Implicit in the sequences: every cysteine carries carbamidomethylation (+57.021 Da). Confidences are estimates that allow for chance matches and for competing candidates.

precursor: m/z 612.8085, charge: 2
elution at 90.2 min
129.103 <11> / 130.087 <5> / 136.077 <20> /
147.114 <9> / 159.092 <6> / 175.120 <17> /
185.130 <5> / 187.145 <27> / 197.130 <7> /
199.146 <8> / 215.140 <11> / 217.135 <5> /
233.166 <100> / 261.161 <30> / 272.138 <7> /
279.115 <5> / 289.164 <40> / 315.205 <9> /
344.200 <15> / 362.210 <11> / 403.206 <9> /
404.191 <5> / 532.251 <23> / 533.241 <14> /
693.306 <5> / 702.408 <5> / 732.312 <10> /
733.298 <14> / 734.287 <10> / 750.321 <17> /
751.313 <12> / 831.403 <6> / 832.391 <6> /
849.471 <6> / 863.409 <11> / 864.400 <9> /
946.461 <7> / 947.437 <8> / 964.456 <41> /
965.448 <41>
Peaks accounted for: 233.166 [a2]; 964.456 [y7]; 289.164 [y2]; 261.161 [b2]; 187.145 [internal-IT-CO]; 532.251 [y4]; 175.120 [y1]; 750.321 [y5]; 344.200 [b3-H2O]; 733.298 [y5-NH3]; 215.140 [internal-IT]; 863.409 [y6]; 362.210 [b3]; 732.312 [y5-H2O]; 403.206 [y3]; 197.130 [internal-IT-H2O]; 272.138 [y2-NH3]; 159.092 [imm. W]
Suggested sequence: FITLW[+31.9898]ENNR (90%)
Modifications: dioxidation on W5
Mass error: +7.3 ppm
Matched intensity: 65%
Backbone bonds with an ion: 7 of 8
Observed mass: 1223.602 Da

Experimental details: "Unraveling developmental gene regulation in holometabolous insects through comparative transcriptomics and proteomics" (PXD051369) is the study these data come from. The specimen is from Bombyx mori. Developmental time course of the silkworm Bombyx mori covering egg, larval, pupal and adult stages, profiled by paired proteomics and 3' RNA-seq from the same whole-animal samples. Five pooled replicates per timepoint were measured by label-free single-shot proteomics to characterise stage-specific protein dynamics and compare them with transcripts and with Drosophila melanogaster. The sample: material: whole animal; time: egg, freshly laid (white); stage: egg. Proteolysis was carried out with trypsin. Instrument and fragmentation method: Orbitrap Exploris 480, HCD.